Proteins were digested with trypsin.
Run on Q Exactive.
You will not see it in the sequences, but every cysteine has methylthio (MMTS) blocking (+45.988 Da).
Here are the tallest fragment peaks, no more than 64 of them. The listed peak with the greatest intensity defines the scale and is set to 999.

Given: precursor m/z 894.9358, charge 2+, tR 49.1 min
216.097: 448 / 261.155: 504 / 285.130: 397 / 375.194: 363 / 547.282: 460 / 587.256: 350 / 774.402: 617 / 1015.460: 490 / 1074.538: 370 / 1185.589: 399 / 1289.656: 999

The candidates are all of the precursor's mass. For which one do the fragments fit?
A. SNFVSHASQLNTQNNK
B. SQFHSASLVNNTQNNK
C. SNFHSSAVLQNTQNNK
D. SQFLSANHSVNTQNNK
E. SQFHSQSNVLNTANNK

E, SQFHSQSNVLNTANNK.

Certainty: near certain
Interpreted peaks:
y2: 261.155
y3: 375.194
y5: 547.282
y7: 774.402
y10: 1074.538
y12: 1289.656
b2: 216.097
b5: 587.256
b9: 1015.460
y11-NH3: 1185.589